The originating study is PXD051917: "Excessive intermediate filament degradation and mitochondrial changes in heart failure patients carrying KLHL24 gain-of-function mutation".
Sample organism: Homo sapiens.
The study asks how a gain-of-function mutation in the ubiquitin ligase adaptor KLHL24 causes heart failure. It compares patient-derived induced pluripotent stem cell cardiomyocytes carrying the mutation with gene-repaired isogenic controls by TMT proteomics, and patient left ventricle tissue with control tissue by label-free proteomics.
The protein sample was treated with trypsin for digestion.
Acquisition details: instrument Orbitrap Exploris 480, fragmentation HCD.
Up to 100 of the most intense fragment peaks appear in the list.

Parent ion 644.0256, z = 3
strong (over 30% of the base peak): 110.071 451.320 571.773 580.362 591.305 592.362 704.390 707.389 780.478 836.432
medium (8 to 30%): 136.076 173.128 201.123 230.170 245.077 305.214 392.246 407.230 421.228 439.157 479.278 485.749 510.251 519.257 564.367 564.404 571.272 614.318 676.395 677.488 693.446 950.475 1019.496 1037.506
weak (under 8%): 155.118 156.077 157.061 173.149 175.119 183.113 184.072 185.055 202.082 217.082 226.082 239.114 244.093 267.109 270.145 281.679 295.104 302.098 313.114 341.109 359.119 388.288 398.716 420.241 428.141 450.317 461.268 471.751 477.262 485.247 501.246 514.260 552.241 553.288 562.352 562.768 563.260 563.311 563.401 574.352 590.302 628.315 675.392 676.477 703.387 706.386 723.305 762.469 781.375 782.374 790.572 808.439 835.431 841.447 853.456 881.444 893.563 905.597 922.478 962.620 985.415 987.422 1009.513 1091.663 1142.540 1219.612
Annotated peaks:
451.320  y1 +K(tmtpro)
580.362  y2 +E
693.446  y3 +L
780.478  y4 +S
893.563  y5 +I
392.246  b1 +(tmtpro)-S
479.278  b2 +S
592.362  b3 +I
707.389  b4 +D
836.432  b5 +E
950.475  b6 +N
1037.506  b7 +S
562.352  y2-H2O
281.679  y2-H2O(2+)
762.469  y4-H2O
461.268  b2-H2O
574.352  b3-H2O
1019.496  b7-H2O
1219.612  b9-H2O
564.367  a3
808.439  a5
922.478  a6
1009.513  a7
341.109  DEN-H2O internal
359.119  DEN internal
305.214  intact tag
Potential peptides:
* (tmtpro)-SSIDENSISLEK(tmtpro), probability 99%
Modifications: a TMTpro tag on the N-terminus and a TMTpro tag on K12; Calculated monoisotopic mass: 1929.0552 Da; Precursor mass error: -0.1 ppm; Matched intensity: 39%; Bond coverage: 11 of 11; Species: Homo sapiens; Order taken from the database: none
Likely interfering peptide: (tmtpro)-DGNLHEGDIILK(tmtpro)/3 at m/z 644.71, with b2 477.262, y2 564.404, b3 591.305, y3 677.488, b4 704.390, y4 790.572, b5 841.447, y5 905.597, y6 962.620, y7 1091.663, b8 1142.540